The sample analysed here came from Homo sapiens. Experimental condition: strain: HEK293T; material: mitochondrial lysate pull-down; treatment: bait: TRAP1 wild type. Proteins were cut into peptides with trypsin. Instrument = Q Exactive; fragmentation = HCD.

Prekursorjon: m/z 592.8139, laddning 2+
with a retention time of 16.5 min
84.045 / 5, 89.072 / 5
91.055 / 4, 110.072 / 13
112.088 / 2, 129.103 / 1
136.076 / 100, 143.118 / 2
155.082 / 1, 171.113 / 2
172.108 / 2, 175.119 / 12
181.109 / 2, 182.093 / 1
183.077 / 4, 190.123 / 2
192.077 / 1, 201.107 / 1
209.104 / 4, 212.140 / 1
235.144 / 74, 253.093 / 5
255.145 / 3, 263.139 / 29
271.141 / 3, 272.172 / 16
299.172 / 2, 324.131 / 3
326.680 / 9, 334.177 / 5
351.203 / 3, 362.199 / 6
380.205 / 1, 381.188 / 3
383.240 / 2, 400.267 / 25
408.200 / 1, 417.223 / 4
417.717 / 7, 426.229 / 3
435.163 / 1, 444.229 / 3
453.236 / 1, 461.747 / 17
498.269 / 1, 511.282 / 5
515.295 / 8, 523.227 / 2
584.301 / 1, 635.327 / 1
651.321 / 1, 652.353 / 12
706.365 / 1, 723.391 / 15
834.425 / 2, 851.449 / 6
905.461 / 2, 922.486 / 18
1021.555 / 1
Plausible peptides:
#1 YVAQAHDKPR (very strong)
Modifications: none
Chemical formula: C52H81N17O15
Mass error: +2.9 ppm
Matched intensity: 93%
Backbone bonds with an ion: 9 of 9
Protein: Heat shock protein 75 kDa, mitochondrial (TRAP1, Q12931)
Position in protein: 317-326
Residues whose order the peaks leave open: none
Ions assigned: imm. Q-NH3 at 84.045, imm. H at 110.072, imm. R-NH3 at 112.088, imm. Y at 136.076, VA-CO internal at 143.118, VA internal at 171.113, y1 at 175.119, AH-CO internal at 181.109, AH internal at 209.104, a2 at 235.144, HD internal at 253.093, y2-NH3 at 255.145, b2 at 263.139, AQA internal at 271.141, y2 at 272.172, VAQ internal at 299.172, AHD internal at 324.131, y5++ at 326.680, b3 at 334.177, y6++ at 362.199, HDK internal at 381.188, y3-NH3 at 383.240, y3 at 400.267, AQAH internal at 408.200, y7-H2O++ at 417.223, y7-NH3++ at 417.717, y7++ at 426.229, b4-H2O at 444.229, y8-NH3++ at 453.236, y8++ at 461.747, y4-NH3 at 498.269, y9++ at 511.282, y4 at 515.295, precursor-NH3++ at 584.301, y5-NH3 at 635.327, y5 at 652.353, y6-NH3 at 706.365, y6 at 723.391, y7-NH3 at 834.425, y7 at 851.449, y8-NH3 at 905.461, y8 at 922.486, y9 at 1021.555